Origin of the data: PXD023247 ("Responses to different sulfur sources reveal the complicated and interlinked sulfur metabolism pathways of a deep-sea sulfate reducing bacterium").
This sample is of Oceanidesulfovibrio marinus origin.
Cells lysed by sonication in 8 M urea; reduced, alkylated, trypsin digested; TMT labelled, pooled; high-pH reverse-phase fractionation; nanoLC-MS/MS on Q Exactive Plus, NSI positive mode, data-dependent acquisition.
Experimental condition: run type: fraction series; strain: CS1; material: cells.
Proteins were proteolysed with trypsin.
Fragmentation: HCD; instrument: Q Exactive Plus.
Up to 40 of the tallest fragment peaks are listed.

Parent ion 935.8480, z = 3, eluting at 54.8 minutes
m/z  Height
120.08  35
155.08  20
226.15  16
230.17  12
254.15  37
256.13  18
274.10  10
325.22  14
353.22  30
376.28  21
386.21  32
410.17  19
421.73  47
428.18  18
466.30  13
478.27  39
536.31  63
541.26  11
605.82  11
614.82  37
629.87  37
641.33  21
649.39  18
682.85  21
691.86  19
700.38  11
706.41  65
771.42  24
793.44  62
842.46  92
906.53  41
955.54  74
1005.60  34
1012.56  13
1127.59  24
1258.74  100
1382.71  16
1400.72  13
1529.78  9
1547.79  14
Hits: {"(tmt)-VAGENAAIGDTATFPGVVLSGIC(cam)K(tmt)": 0.99}
Mods: a TMT 6/10/11-plex tag on the N-terminus, carbamidomethylation on C23 and a TMT 6/10/11-plex tag on K24 | Chemical formula: C118[13C]8H207N29[15N]2O38S | Precursor neutral mass: 2804.522 Da | Order taken from the database: V1-N5, T11-T13, P15-V17
Assignments: 376.28 [y1], 536.31 [y2], 649.39 [y3], 706.41 [y4], 793.44 [y5], 906.53 [y6], 1005.60 [y7], 1258.74 [y10], 629.87 [y10^2], 700.38 [b5], 771.42 [b6], 842.46 [b7], 955.54 [b8], 1012.56 [b9], 1127.59 [b10], 1400.72 [b13], 1547.79 [b14], 1382.71 [b13-H2O], 1529.78 [b14-H2O], 155.08 [PG internal], 254.15 [PGV internal], 274.10 [GDT internal], 353.22 [PGVV internal], 466.30 [PGVVL internal], 120.08 [immonium F], 230.17 [cleaved tag]